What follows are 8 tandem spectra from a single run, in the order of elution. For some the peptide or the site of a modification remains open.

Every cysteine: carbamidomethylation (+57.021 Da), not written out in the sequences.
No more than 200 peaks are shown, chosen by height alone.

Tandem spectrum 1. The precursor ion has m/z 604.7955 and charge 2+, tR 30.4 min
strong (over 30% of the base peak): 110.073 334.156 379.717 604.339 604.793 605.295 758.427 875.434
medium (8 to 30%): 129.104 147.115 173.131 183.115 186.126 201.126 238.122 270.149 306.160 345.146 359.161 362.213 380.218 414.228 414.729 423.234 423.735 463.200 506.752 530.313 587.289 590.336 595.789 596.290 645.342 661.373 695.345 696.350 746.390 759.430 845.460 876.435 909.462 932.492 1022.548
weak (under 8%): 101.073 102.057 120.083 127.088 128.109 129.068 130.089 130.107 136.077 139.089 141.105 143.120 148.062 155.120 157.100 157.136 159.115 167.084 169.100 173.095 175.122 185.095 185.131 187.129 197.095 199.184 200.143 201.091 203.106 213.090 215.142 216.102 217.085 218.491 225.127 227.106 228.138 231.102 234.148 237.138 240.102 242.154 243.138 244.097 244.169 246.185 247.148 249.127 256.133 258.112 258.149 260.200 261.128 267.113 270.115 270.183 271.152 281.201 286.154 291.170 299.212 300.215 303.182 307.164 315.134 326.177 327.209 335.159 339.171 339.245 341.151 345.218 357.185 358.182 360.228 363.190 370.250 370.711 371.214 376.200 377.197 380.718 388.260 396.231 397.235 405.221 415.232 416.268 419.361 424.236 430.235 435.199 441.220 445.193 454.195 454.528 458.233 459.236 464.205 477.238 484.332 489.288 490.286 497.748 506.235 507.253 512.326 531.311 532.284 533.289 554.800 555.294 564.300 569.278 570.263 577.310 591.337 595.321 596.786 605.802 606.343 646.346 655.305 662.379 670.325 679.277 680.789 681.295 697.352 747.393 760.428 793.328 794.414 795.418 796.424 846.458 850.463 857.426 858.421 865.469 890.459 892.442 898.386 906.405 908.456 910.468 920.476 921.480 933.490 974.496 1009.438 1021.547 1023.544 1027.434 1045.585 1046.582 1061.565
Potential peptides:
1. VN[Ammonia-loss]HETDNIGAR | more likely than not
Fragment matches: imm. E at 102.06 | imm. H at 110.07 | a2 at 169.10 | y1 at 175.12 | b2 at 197.10 | internal-IGA at 242.15 | y3-NH3 at 286.15 | y3 at 303.18 | a3 at 306.16 | a3 M+1 at 307.16 | b3 at 334.16 | b3 M+1 at 335.16 | y4 at 416.27 | b4-H2O at 445.19 | b4 at 463.20 | b4 M+1 at 464.21 | y9-H2O^2 at 497.75 | y9^2 at 506.75 | y9^2 M+1 at 507.25 | y5 at 530.31 | y5 M+1 at 531.31 | precursor-H2O^2 at 595.79 | precursor-H2O^2 M+1 at 596.29 | precursor-H2O^2 M+2 at 596.79 | precursor^2 at 604.79 | y6 at 645.34 | y6 M+1 at 646.35 | b6 at 679.28 | y7 at 746.39 | y7 M+1 at 747.39 | b7 at 793.33 | y8-H2O at 857.43 | y8 at 875.43 | y8 M+1 at 876.44 | b8 at 906.41

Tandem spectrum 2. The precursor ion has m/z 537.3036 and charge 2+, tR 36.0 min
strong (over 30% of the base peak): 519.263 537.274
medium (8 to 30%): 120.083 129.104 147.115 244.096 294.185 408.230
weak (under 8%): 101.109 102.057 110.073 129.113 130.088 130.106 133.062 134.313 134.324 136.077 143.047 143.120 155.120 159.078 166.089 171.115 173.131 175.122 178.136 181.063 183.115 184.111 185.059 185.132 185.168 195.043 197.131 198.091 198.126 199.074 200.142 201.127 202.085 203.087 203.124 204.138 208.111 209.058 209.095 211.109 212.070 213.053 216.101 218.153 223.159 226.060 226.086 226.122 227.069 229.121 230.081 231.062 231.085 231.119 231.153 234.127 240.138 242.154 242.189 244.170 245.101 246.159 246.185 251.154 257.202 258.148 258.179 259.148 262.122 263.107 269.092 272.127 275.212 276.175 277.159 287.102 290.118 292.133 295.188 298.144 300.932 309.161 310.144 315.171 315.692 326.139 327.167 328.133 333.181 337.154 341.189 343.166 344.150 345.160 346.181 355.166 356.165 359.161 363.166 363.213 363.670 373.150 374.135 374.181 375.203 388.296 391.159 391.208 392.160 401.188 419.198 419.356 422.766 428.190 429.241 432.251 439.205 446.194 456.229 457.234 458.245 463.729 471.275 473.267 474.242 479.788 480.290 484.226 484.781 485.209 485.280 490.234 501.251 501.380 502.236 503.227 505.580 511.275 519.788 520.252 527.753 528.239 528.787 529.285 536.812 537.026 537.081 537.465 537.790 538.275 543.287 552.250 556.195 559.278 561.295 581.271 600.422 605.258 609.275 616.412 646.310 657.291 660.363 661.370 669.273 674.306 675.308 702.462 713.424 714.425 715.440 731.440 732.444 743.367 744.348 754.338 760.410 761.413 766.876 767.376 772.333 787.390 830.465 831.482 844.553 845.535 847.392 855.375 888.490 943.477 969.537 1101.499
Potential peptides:
1. DNLN[Deamidated]DILKK | highly likely
Elemental formula: C46H80N12O17
Fragment matches: imm. K at 101.11 | y1-H2O at 129.10 | y1-NH3 at 130.09 | y1-H2O M+1 at 130.11 | y1 at 147.12 | a2 at 202.09 | a2 M+1 at 203.09 | b2-H2O at 212.07 | b2-NH3 at 213.05 | b2 at 230.08 | b2 M+1 at 231.09 | y2-H2O at 257.20 | y2 at 275.21 | a3 at 315.17 | b3-NH3 at 326.14 | b3 at 343.17 | y3 at 388.30 | y7^2 at 422.77 | y8-NH3^2 at 471.28 | y8^2 at 479.79 | y8^2 M+1 at 480.29 | y4 at 501.38 | precursor-NH3^2 at 528.79 | precursor-NH3^2 M+1 at 529.29 | b5-NH3 at 556.20 | y5 at 616.41 | y6-H2O at 713.42 | y6-H2O M+1 at 714.43 | y6 at 731.44 | y6 M+1 at 732.44

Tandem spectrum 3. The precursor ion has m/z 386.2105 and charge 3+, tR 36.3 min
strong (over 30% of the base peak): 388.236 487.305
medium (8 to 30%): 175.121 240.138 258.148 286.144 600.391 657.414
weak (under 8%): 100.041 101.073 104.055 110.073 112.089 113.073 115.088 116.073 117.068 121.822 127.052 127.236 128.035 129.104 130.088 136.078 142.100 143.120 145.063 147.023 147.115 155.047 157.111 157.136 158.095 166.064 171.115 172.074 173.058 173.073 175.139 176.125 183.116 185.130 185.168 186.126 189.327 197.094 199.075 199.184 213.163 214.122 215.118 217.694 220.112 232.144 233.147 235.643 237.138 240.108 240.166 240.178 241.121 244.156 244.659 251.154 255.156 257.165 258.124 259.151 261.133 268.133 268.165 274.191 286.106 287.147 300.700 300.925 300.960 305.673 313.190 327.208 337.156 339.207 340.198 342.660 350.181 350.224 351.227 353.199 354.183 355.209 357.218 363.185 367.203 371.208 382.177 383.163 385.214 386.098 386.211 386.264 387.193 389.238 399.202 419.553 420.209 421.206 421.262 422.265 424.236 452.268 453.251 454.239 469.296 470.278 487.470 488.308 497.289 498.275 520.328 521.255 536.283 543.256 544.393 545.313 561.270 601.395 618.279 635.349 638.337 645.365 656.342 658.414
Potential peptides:
1. VHLAVDTGMGR isolated at M+1 | less likely
Fragment matches: imm. M at 104.06 | imm. H at 110.07 | y1-NH3 at 158.10 | y1 at 175.12 | y1 M+1 at 176.13 | y2-NH3 at 215.12 | y2 at 232.14 | y2 M+1 at 233.15 | b2 at 237.14 | y5^2 at 261.13 | b3 at 350.22 | b3 M+1 at 351.23 | y3 at 363.19 | y4 at 420.21 | b4 at 421.26 | b4 M+1 at 422.27 | b5 at 520.33 | y5 at 521.26 | y6-H2O at 618.28 | b6 at 635.35

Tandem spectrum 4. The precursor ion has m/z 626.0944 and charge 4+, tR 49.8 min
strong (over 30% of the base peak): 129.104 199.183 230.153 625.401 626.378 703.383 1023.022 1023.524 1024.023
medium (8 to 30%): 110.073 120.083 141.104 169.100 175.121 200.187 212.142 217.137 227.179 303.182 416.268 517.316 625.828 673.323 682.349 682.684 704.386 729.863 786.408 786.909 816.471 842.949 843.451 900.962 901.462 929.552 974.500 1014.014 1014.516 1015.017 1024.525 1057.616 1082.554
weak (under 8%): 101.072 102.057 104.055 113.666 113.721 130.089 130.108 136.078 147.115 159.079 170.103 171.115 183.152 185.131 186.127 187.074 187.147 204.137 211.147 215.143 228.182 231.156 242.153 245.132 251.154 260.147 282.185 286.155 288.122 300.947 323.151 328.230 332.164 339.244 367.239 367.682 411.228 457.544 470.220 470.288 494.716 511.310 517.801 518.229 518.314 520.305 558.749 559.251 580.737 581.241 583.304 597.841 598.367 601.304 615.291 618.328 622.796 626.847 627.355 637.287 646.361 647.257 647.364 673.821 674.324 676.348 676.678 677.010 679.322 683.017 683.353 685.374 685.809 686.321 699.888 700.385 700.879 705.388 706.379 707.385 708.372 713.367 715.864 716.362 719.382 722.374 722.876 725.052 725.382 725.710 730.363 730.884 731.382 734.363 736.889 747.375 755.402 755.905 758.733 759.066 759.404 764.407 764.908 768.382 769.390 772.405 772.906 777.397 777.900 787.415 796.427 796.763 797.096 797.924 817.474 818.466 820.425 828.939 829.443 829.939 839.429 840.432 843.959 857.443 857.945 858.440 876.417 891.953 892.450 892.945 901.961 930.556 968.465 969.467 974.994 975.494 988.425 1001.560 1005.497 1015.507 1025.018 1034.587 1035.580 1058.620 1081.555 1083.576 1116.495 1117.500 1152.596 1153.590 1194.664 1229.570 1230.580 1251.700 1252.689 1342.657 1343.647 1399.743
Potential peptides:
1. IITKPFSGEEFGHQLIGETIQR isolated at M+1 | almost certain
Elemental formula: C113H178N30O34 | Protein's organism: Carnobacterium divergens
Fragment matches: imm. Q at 101.07 | imm. E at 102.06 | imm. H at 110.07 | imm. F at 120.08 | internal-GE-CO at 159.08 | internal-IG at 171.12 | y1 at 175.12 | internal-GE at 187.07 | internal-IT-CO at 187.15 | a2 at 199.18 | a2 M+1 at 200.19 | internal-TK-H2O at 212.14 | internal-IT at 215.14 | internal-PF-CO at 217.14 | b2 at 227.18 | b2 M+1 at 228.18 | internal-TK at 230.15 | internal-TK M+1 at 231.16 | internal-QL at 242.15 | internal-PF at 245.13 | y2-NH3 at 286.16 | internal-GET at 288.12 | y2 at 303.18 | internal-GHQ at 323.15 | b3 at 328.23 | internal-PFS at 332.16 | y3 at 416.27 | internal-FGHQ at 470.22 | y4 at 517.32 | internal-PFSGE at 518.23 | y9-H2O^2 at 520.31 | y10^2 at 597.84 | y5 at 646.36 | y5 M+1 at 647.36 | y18^3 at 682.35 | y18^3 M+1 at 682.68 | y18^3 M+2 at 683.02 | y18^3 M+3 at 683.35 | y6-H2O at 685.37 | y12^2 at 699.89 | y12^2 M+1 at 700.39 | y6 at 703.38 | y6 M+1 at 704.39 | y6 M+2 at 705.39 | b13-H2O^2 at 713.37 | b13^2 at 722.37 | b13^2 M+1 at 722.88 | y19^3 at 725.05 | y19^3 M+1 at 725.38 | y19^3 M+2 at 725.71 | y13-H2O^2 at 755.40 | y13-H2O^2 M+1 at 755.91 | y20^3 at 758.73 | y20^3 M+1 at 759.07 | y20^3 M+2 at 759.40 | y13^2 at 764.41 | y13^2 M+1 at 764.91 | b14-H2O^2 at 777.40 | b14-H2O^2 M+1 at 777.90 | b14^2 at 786.41 | b14^2 M+1 at 786.91 | b14^2 M+2 at 787.42 | y21^3 at 796.43 | y21^3 M+1 at 796.76 | y21^3 M+2 at 797.10 | y7 at 816.47 | y7 M+1 at 817.47 | y14-NH3^2 at 820.43 | y14^2 at 828.94 | y14^2 M+1 at 829.44 | y14^2 M+2 at 829.94 | b15^2 at 842.95 | b15^2 M+1 at 843.45 | b15^2 M+2 at 843.96 | y15^2 at 857.44 | y15^2 M+1 at 857.95 | y15^2 M+2 at 858.44 | y16-H2O^2 at 891.95 | y16-H2O^2 M+1 at 892.45 | y16-H2O^2 M+2 at 892.95 | y16^2 at 900.96 | y16^2 M+1 at 901.46 | y16^2 M+2 at 901.96 | y8 at 929.55 | y8 M+1 at 930.56 | y17^2 at 974.50 | y17^2 M+1 at 974.99 | y17^2 M+2 at 975.49 | y18-H2O^2 at 1014.01 | y18-NH3^2 at 1014.52 | y18-NH3^2 M+1 at 1015.02 | y18^2 at 1023.02 | y18^2 M+1 at 1023.52 | y18^2 M+2 at 1024.02 | y18^2 M+3 at 1024.53 | y9 at 1057.62 | y9 M+1 at 1058.62 | y11 at 1251.70

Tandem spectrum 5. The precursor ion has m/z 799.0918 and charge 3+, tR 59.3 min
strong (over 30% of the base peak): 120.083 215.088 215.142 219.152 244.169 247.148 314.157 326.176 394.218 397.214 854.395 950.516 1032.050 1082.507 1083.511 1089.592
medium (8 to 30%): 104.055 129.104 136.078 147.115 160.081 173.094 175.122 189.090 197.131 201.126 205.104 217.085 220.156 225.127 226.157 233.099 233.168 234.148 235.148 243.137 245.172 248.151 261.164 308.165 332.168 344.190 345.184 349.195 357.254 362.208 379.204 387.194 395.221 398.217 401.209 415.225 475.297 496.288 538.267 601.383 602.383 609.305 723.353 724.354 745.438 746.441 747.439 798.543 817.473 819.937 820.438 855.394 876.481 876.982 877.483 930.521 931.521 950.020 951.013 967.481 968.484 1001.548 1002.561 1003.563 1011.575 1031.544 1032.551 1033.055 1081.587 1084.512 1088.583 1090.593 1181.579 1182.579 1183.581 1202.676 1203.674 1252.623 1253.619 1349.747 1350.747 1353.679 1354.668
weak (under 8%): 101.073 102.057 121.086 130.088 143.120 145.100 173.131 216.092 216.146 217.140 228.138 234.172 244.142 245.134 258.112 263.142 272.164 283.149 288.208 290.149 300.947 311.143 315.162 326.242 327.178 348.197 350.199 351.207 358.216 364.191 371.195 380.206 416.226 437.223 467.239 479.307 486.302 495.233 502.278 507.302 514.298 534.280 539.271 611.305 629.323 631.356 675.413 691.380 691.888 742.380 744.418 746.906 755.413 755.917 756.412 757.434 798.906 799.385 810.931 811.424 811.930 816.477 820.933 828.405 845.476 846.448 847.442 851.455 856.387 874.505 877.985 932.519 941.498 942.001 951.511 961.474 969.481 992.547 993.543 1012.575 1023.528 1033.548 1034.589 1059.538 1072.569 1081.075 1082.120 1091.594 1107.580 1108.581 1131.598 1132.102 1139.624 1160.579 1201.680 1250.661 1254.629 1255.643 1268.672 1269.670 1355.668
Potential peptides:
1. MTVYFLEQLEQHQASLLQSK isolated at M+2 | almost certain
Elemental formula: C107H169N27O33S
Fragment matches: imm. Q at 101.07 | imm. E at 102.06 | imm. M at 104.06 | imm. F at 120.08 | imm. F M+1 at 121.09 | y1-H2O at 129.10 | y1-NH3 at 130.09 | imm. Y at 136.08 | y1 at 147.12 | y3-NH3^2 at 173.09 | a2 at 205.10 | b2-H2O at 215.09 | b2-H2O M+1 at 216.09 | b2 at 233.10 | y2 at 234.15 | internal-ASL at 272.16 | b3-H2O at 314.16 | b3-H2O M+1 at 315.16 | b3 at 332.17 | y3-NH3 at 345.18 | y3 at 362.21 | internal-TVY at 364.19 | internal-LEQ at 371.20 | a4 at 467.24 | y4 at 475.30 | b4 at 495.23 | y6 at 675.41 | y12^2 at 691.38 | y12^2 M+1 at 691.89 | y7 at 746.44 | y13-NH3^2 at 746.91 | y7 M+1 at 747.44 | y13^2 at 755.41 | y13^2 M+1 at 755.92 | y13^2 M+2 at 756.41 | y14-H2O^2 at 810.93 | y14-NH3^2 at 811.42 | y14-NH3^2 M+1 at 811.93 | y14^2 at 819.94 | y14^2 M+1 at 820.44 | y14^2 M+2 at 820.93 | y8 at 874.51 | y15^2 at 876.48 | y15^2 M+1 at 876.98 | y15^2 M+2 at 877.48 | y15^2 M+3 at 877.99 | y16-NH3^2 at 941.50 | y16-NH3^2 M+1 at 942.00 | y16^2 at 950.02 | y16^2 M+1 at 950.52 | y16^2 M+2 at 951.01 | y16^2 M+3 at 951.51 | y9 at 1011.58 | y9 M+1 at 1012.58 | y17^2 at 1031.54 | y17^2 M+1 at 1032.05 | y17^2 M+2 at 1032.55 | y17^2 M+3 at 1033.06 | y18-NH3^2 at 1072.57 | y18^2 at 1081.08 | b9-H2O at 1107.58 | b9-H2O M+1 at 1108.58 | y19^2 at 1131.60 | y19^2 M+1 at 1132.10 | y10 at 1139.62 | y11-H2O at 1250.66 | y11 at 1268.67 | y11 M+1 at 1269.67

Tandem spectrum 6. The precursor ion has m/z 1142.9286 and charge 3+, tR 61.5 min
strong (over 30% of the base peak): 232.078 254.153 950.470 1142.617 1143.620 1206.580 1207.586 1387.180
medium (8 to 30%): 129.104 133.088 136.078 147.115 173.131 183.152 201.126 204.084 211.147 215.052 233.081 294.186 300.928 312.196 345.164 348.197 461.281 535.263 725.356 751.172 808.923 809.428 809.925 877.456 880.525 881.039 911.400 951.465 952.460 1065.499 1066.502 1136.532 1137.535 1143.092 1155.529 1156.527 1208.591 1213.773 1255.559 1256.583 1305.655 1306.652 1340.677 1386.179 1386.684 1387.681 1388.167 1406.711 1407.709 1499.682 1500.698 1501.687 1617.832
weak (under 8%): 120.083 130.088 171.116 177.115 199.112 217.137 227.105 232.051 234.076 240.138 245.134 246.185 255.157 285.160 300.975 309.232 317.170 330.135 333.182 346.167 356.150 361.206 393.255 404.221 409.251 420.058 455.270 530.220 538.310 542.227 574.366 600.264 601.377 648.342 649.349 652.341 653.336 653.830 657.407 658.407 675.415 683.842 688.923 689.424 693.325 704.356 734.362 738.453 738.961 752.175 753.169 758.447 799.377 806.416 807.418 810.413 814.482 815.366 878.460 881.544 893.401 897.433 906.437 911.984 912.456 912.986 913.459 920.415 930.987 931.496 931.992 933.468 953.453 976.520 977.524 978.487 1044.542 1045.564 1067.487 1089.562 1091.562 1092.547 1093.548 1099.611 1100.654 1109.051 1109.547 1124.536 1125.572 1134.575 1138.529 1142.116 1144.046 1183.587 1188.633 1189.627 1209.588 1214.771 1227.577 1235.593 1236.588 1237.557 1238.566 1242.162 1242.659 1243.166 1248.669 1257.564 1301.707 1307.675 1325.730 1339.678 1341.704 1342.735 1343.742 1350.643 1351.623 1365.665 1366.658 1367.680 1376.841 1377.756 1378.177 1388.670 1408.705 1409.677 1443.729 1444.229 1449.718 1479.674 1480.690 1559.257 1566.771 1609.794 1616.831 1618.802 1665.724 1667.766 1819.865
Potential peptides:
1. SLFLLTTKPVLYVAN[Deamidated]VGEEDVADPSNNEYVK isolated at M+1 | more likely than not
2. SLFLLTTKPVLYVANVGEEDVADPSNNEYVK isolated at M+2 | less likely
Either deamidation, or the instrument picked a heavier isotope.
Protein's organism: Carnobacterium divergens
Fragment matches under the best match: imm. F at 120.08 | y1-H2O at 129.10 | y1-NH3 at 130.09 | imm. Y at 136.08 | y1 at 147.12 | a2 at 173.13 | b2 at 201.13 | y2 at 246.19 | b3 at 348.20 | y3 at 409.25 | b4 at 461.28 | b5 at 574.37 | y5 at 652.34 | b6-H2O at 657.41 | b6-H2O M+1 at 658.41 | b6 at 675.42 | b12^2 at 688.92 | b12^2 M+1 at 689.42 | b13^2 at 738.45 | b13^2 M+1 at 738.96 | b7-H2O at 758.45 | y8 at 950.47 | y8 M+1 at 951.47 | y9 at 1065.50 | y9 M+1 at 1066.50 | y10 at 1136.53 | y10 M+1 at 1137.54 | y10 M+2 at 1138.53 | b11 at 1213.77 | b11 M+1 at 1214.77 | y12 at 1350.64 | y25-NH3^2 at 1367.68 | b12 at 1376.84 | y13 at 1479.67 | y13 M+1 at 1480.69

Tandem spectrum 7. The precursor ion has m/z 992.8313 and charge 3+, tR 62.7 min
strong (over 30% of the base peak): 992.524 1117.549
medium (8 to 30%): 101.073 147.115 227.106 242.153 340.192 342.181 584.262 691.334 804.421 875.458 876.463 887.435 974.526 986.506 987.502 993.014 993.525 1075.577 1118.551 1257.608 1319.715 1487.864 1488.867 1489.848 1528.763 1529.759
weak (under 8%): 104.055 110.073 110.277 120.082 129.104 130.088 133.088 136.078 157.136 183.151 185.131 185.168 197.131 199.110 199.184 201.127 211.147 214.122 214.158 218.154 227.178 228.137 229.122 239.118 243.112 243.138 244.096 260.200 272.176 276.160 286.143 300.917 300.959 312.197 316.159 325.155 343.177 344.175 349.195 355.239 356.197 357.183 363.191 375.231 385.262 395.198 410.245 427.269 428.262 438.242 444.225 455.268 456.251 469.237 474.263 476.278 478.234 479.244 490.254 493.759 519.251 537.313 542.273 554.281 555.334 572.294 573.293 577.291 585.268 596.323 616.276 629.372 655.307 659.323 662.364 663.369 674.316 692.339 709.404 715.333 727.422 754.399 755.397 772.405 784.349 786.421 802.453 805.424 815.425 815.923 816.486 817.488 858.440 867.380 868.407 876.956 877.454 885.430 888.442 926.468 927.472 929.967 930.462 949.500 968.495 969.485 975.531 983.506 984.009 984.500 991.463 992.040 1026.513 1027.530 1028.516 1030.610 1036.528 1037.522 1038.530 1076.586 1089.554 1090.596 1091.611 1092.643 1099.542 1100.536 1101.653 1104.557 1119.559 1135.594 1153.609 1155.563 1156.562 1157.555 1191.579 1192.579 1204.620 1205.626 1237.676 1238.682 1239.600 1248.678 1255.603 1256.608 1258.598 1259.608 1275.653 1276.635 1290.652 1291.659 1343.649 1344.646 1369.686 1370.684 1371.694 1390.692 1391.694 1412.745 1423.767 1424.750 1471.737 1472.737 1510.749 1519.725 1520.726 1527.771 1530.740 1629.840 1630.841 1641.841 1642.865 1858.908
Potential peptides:
1. HTSFVSIDVMPEIEDAETVAINSDDLK isolated at M+1 | almost certain
Elemental formula: C128H203N31O48S | Protein's organism: Carnobacterium divergens
Fragment matches: imm. M at 104.06 | imm. H at 110.07 | imm. F at 120.08 | y1-H2O at 129.10 | y1-NH3 at 130.09 | y1 at 147.12 | b2 at 239.12 | y2 at 260.20 | internal-PEI at 340.19 | y3 at 375.23 | b8^2 at 444.23 | internal-PEIE at 469.24 | y4 at 490.25 | b9^2 at 493.76 | b5-H2O at 554.28 | b5 at 572.29 | b5 M+1 at 573.29 | y5 at 577.29 | internal-PEIED at 584.26 | internal-PEIED M+1 at 585.27 | b6 at 659.32 | y6 at 691.33 | y6 M+1 at 692.34 | b7-H2O at 754.40 | b7-H2O M+1 at 755.40 | b7 at 772.41 | y7 at 804.42 | y7 M+1 at 805.42 | y8 at 875.46 | y8 M+1 at 876.46 | b8 at 887.44 | b8 M+1 at 888.44 | y17^2 at 929.97 | y17^2 M+1 at 930.46 | b9-H2O at 968.50 | y9 at 974.53 | y9 M+1 at 975.53 | b9 at 986.51 | b9 M+1 at 987.50 | y10 at 1075.58 | y10 M+1 at 1076.59 | a10 at 1089.55 | b10-H2O at 1099.54 | b10-H2O M+1 at 1100.54 | b10 at 1117.55 | b10 M+1 at 1118.55 | b10 M+2 at 1119.56 | b22-NH3^2 at 1191.58 | y11 at 1204.62 | y11 M+1 at 1205.63 | y12 at 1275.65 | b12 at 1343.65 | b12 M+1 at 1344.65 | y13 at 1390.69 | y13 M+1 at 1391.69 | y14 at 1519.73 | y14 M+1 at 1520.73 | y17 at 1858.91

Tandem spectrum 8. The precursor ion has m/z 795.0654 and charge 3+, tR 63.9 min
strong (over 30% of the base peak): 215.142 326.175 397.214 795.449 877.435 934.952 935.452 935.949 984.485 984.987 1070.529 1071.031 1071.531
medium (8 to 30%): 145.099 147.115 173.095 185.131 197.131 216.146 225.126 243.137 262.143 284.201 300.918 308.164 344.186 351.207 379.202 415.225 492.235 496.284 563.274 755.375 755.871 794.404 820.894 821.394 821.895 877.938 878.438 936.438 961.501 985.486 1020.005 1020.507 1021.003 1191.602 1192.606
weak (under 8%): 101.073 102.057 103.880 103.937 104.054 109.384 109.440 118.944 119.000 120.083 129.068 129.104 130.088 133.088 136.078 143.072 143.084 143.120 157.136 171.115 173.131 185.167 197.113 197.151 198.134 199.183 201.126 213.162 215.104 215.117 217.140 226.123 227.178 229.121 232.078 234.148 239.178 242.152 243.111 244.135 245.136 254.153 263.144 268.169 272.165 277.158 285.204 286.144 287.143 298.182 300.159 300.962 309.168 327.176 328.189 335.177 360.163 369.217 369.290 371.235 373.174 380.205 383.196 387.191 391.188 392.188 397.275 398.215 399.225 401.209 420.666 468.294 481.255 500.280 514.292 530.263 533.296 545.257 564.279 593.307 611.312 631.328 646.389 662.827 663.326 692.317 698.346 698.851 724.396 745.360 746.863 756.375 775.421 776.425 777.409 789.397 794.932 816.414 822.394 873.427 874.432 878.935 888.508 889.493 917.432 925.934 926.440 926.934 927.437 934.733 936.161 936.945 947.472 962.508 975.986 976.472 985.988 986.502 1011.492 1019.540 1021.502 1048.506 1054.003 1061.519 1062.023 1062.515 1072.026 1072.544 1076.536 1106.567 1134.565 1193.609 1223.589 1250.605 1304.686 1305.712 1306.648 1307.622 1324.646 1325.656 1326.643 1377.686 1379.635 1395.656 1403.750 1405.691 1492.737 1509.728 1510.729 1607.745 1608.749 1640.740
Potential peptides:
1. EITAVDLMNATFDRIEATEDK isolated at M+1 | almost certain
Elemental formula: C101H164N26O38S | Protein's organism: Carnobacterium divergens
Fragment matches: a1 at 102.06 | imm. M at 104.05 | imm. F at 120.08 | y1-H2O at 129.10 | y1-NH3 at 130.09 | internal-AV-CO at 143.12 | internal-TA-CO at 145.10 | y1 at 147.12 | internal-AV at 171.12 | internal-TA at 173.10 | internal-DL-CO at 201.13 | internal-VD at 215.10 | a2 at 215.14 | a2 M+1 at 216.15 | internal-LM-CO at 217.14 | b2-H2O at 225.13 | internal-DL at 229.12 | b2 at 243.14 | y2-H2O at 244.14 | internal-LM at 245.14 | internal-TAV-H2O at 254.15 | y2 at 262.14 | y2 M+1 at 263.14 | internal-TAV at 272.17 | internal-AVD at 286.14 | b3-H2O at 326.18 | b3-H2O M+1 at 327.18 | internal-VDL at 328.19 | b3 at 344.19 | internal-DLM at 360.16 | y3-H2O at 373.17 | internal-TAVD at 387.19 | y3 at 391.19 | y3 M+1 at 392.19 | b4-H2O at 397.21 | b4-H2O M+1 at 398.22 | internal-AVDL at 399.23 | b4 at 415.23 | y8^2 at 481.26 | y4 at 492.24 | b5-H2O at 496.28 | b5 at 514.29 | y9-NH3^2 at 530.26 | y5-H2O at 545.26 | y5 at 563.27 | y5 M+1 at 564.28 | b6-H2O at 611.31 | y11^2 at 662.83 | y11^2 M+1 at 663.33 | y6 at 692.32 | y12^2 at 698.35 | y12^2 M+1 at 698.85 | b7-H2O at 724.40 | y13-NH3^2 at 746.86 | y13^2 at 755.38 | y13^2 M+1 at 755.87 | y13^2 M+2 at 756.38 | b14^2 at 789.40 | y14^2 at 820.89 | y14^2 M+1 at 821.39 | y14^2 M+2 at 821.90 | y14^2 M+3 at 822.39 | y15^2 at 877.44 | y15^2 M+1 at 877.94 | y15^2 M+2 at 878.44 | y15^2 M+3 at 878.94 | y16-H2O^2 at 925.93 | y16-NH3^2 at 926.44 | y16-NH3^2 M+1 at 926.93 | y16-NH3^2 M+2 at 927.44 | y16^2 at 934.95 | y16^2 M+1 at 935.45 | y16^2 M+2 at 935.95 | y8 at 961.50 | y8 M+1 at 962.51 | y17^2 at 984.49 | y17^2 M+1 at 984.99 | y17^2 M+2 at 985.49 | y17^2 M+3 at 985.99 | y18-NH3^2 at 1011.49 | y18^2 at 1020.01 | y18^2 M+1 at 1020.51 | y18^2 M+2 at 1021.00 | y18^2 M+3 at 1021.50 | y19-H2O^2 at 1061.52 | y19-NH3^2 at 1062.02 | y19^2 at 1070.53 | y19^2 M+1 at 1071.03 | y19^2 M+2 at 1071.53 | y19^2 M+3 at 1072.03 | y9 at 1076.54 | y10 at 1223.59 | b12 at 1306.65 | y11-NH3 at 1307.62 | y11 at 1324.65 | y11 M+1 at 1325.66 | y12-H2O at 1377.69 | y13 at 1509.73 | y13 M+1 at 1510.73

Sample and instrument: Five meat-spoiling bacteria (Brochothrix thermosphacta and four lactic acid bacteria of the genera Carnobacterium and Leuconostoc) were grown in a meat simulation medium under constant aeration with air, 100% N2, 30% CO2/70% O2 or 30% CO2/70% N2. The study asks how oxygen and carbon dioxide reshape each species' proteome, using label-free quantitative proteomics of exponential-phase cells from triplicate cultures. Experimental condition: material: bacterial cells; medium: meat simulation medium; time: exponential growth phase. Proteolysis: trypsin. Fragmentation by HCD; spectra measured on Q Exactive HF-X.